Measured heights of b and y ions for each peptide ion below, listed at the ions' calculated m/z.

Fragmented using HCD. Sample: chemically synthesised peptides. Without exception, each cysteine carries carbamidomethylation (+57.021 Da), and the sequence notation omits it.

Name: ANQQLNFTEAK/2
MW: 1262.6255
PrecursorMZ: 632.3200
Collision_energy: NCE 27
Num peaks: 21
147.113 140 y(1)
186.087 360 b(2)
218.150 320 y(2)
314.146 390 b(3)
347.193 190 y(3)
411.721 30 y(7)++
442.204 200 b(4)
448.240 400 y(4)
475.751 20 y(8)++
539.780 300 y(9)++
555.289 130 b(5)
595.309 390 y(5)
596.801 120 y(10)++
669.331 30 b(6)
709.352 969 y(6)
816.400 40 b(7)
822.436 999 y(7)
917.448 10 b(8)
950.494 649 y(8)
1046.490 10 b(9)
1078.553 240 y(9)

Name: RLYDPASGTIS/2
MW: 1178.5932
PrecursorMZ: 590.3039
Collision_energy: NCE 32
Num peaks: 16
106.050 21 y(1)
219.134 213 y(2)
323.171 128 b(5)++
358.690 128 b(6)++
402.206 117 b(7)++
430.717 11 b(8)++
433.256 42 b(3)
481.241 96 b(9)++
548.283 999 b(4)
632.325 21 y(7)
645.336 138 b(5)
716.373 829 b(6)
803.405 255 b(7)
860.426 414 b(8)
961.474 839 b(9)
1074.558 21 b(10)

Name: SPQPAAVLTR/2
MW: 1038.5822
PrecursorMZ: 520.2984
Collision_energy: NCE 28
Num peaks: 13
175.119 10 y(1)
185.092 90 b(2)
276.167 20 y(2)
313.151 100 b(3)
364.227 70 y(7)++
389.251 90 y(3)
428.256 30 y(8)++
476.782 110 y(9)++
488.319 70 y(4)
559.356 40 y(5)
630.393 60 y(6)
727.446 999 y(7)
855.505 120 y(8)

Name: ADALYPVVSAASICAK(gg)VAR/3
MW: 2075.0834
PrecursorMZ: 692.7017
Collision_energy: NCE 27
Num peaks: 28
175.119 40 y(1)
187.071 110 b(2)
246.156 40 y(2)
258.108 440 b(3)
345.224 50 y(3)
371.193 230 b(4)
409.719 20 y(6)++
509.777 10 y(8)++
534.256 120 b(5)
580.814 20 y(10)++
587.362 40 y(4)
624.330 30 y(11)++
658.399 70 y(5)
673.864 130 y(12)++
723.398 30 y(13)++
771.925 999 y(14)++
818.430 250 y(6)
853.456 559 y(15)++
909.998 20 y(16)++
916.477 30 b(9)
931.514 110 y(7)
1018.546 230 y(8)
1089.583 190 y(9)
1160.620 100 y(10)
1247.652 230 y(11)
1346.721 110 y(12)
1445.789 20 y(13)
1542.842 10 y(14)

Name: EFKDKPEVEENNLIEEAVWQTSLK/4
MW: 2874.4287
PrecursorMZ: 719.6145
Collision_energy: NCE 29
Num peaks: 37
147.113 122 y(1)
260.197 73 y(2)
277.118 37 b(2)
347.229 146 y(3)
373.198 61 b(6)++
381.711 85 y(6)++
431.245 37 y(7)++
448.277 256 y(4)
487.228 110 b(12)+++
520.240 37 b(4)
524.923 61 b(13)+++
551.774 24 b(9)++
562.618 61 b(14)+++
576.335 280 y(5)
605.632 37 b(15)+++
616.296 49 b(10)++
648.335 61 b(5)
648.646 24 b(16)+++
672.325 37 b(17)+++
673.317 158 b(11)++
705.348 37 b(18)+++
730.339 962 b(12)++
745.388 49 b(6)
762.414 999 y(6)
786.881 731 b(13)++
843.423 280 b(14)++
861.483 414 y(7)
907.944 195 b(15)++
932.520 280 y(8)
951.976 24 y(16)++
972.465 146 b(16)++
1007.984 122 b(17)++
1057.518 73 b(18)++
1061.563 207 y(9)
1102.542 24 b(9)
1190.605 402 y(10)
1303.689 73 y(11)

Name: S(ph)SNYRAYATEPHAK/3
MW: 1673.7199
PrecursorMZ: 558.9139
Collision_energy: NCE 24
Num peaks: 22
147.113 40 y(1)
218.150 60 y(2)
226.634 70 y(4)++
341.680 170 y(6)++
377.198 160 y(7)++
452.262 629 y(4)
458.730 90 y(8)++
461.676 30 b(7)++
494.248 30 y(9)++
497.195 20 b(8)++
572.299 140 y(10)++
581.304 180 y(5)
653.831 999 y(11)++
682.352 679 y(6)
710.852 440 y(12)++
729.296 30 b(12)++
753.389 480 y(7)
754.368 300 y(13)++
759.282 130 b(6)
916.452 70 y(8)
922.345 90 b(7)
993.383 60 b(8)

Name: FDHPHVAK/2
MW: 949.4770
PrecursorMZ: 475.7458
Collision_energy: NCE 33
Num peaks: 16
147.113 400 y(1)
218.150 380 y(2)
263.103 100 b(2)
317.218 200 y(3)
317.640 90 b(5)++
344.698 390 y(6)++
367.174 60 b(6)++
400.162 440 b(3)
402.212 120 y(7)++
454.277 200 y(4)
551.330 999 y(5)
634.273 410 b(5)
688.389 60 y(6)
733.342 120 b(6)
803.416 120 y(7)
804.379 120 b(7)

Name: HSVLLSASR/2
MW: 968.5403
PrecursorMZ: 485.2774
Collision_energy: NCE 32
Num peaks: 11
175.119 90 y(1)
225.098 569 b(2)
324.167 110 b(3)
333.188 40 y(3)
420.220 160 y(4)
437.251 70 b(4)
533.304 240 y(5)
550.335 10 b(5)
646.388 420 y(6)
745.457 619 y(7)
832.489 999 y(8)

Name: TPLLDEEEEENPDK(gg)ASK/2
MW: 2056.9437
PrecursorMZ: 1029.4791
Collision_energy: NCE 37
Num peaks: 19
147.113 90 y(1)
199.108 529 b(2)
234.145 210 y(2)
305.182 180 y(3)
312.192 869 b(3)
425.276 170 b(4)
540.303 240 b(5)
547.320 420 y(4)
662.347 70 y(5)
669.345 70 b(6)
759.400 999 y(6)
798.388 60 b(7)
873.442 250 y(7)
927.431 60 b(8)
1002.485 180 y(8)
1131.528 110 y(9)
1260.570 100 y(10)
1389.613 100 y(11)
1633.682 70 y(13)

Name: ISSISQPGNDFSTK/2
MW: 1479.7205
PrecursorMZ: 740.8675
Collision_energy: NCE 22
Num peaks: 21
147.113 10 y(1)
201.123 60 b(2)
248.160 10 y(2)
288.155 50 b(3)
335.193 30 y(3)
401.239 60 b(4)
482.261 30 y(4)
488.271 30 b(5)
540.751 20 y(10)++
597.288 40 y(5)
616.330 180 b(6)
640.810 90 y(12)++
684.326 50 y(13)++
711.331 10 y(6)
768.352 30 y(7)
865.405 999 y(8)
993.464 100 y(9)
1080.496 340 y(10)
1193.580 30 y(11)
1280.612 40 y(12)
1367.644 20 y(13)

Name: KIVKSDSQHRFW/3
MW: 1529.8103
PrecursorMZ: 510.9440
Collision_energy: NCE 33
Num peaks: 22
205.097 111 y(1)
242.186 92 b(2)
323.166 185 y(4)++
336.208 37 b(6)++
341.255 74 b(3)
352.166 74 y(2)
379.724 37 b(7)++
430.712 203 y(6)++
488.225 37 y(7)++
508.267 203 y(3)
531.741 203 y(8)++
590.333 37 b(10)++
595.789 537 y(9)++
645.326 999 y(4)
663.867 19 b(11)++
671.409 37 b(6)
701.865 370 y(11)++
773.384 37 y(5)
860.416 111 y(6)
975.443 55 y(7)
1062.475 185 y(8)
1190.570 19 y(9)